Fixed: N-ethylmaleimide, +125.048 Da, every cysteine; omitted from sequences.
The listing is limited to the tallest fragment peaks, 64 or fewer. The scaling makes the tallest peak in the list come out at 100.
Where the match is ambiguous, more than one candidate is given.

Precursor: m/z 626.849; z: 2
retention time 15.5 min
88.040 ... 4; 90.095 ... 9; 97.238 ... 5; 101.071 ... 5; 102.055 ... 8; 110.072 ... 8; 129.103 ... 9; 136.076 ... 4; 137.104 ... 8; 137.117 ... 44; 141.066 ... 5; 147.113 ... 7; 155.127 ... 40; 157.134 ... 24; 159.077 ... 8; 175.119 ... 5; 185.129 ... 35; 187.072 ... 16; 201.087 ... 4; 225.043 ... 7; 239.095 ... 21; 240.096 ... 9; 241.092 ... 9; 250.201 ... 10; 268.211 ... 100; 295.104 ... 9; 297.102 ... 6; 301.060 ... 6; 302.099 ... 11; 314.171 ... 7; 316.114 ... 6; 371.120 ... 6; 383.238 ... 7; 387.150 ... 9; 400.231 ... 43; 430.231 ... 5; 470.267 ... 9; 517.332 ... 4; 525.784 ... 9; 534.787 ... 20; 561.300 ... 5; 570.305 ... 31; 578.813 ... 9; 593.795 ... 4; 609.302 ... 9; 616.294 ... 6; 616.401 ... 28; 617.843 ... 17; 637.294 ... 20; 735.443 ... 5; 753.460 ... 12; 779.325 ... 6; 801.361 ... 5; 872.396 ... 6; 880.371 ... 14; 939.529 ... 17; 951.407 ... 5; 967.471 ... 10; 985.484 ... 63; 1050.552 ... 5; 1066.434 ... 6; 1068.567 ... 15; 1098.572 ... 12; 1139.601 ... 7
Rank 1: IAEGEHPK[Label:13C(6)15N(2)]DIK[Label:13C(6)15N(2)]
How sure: 99%
Modified residues: a heavy SILAC label on K8 and a heavy SILAC label on K11 | Theoretical neutral mass: 1251.6794 Da | Explained intensity: 71% | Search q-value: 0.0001 | Species: Drosophila melanogaster | Residues the ladder does not order: G4-E5, P7-K8
Peak annotations: immonium D at 88.04, immonium E at 102.06, immonium H at 110.07, y1-H2O at 137.12, y1 at 155.13, a2 at 157.13, internal EG-CO at 159.08, b2 at 185.13, internal EG at 187.07, internal AE at 201.09, y2-H2O at 250.20, y2 at 268.21, b3 at 314.17, internal EGE at 316.11, y3 at 383.24, internal AEGE at 387.15, y8++ at 470.27, y9-H2O++ at 525.78, y9++ at 534.79, y10-H2O++ at 561.30, y10++ at 570.31, a6 at 609.30, y5 at 616.40, parent-H2O++ at 617.84, b6 at 637.29, y6-H2O at 735.44, y6 at 753.46, y8 at 939.53, b9-H2O at 967.47, b9 at 985.48, y9-H2O at 1050.55, y9 at 1068.57, b10 at 1098.57, y10 at 1139.60

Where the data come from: The sample originates from Drosophila melanogaster. Sample details: strain: S2R+; material: cells; silac mix: Hakai knockdown (heavy) vs lacZ control knockdown (light), forward. Enzymatic digestion was performed using trypsin. Fragmentation was carried out by HCD, with Q Exactive Plus as the instrument.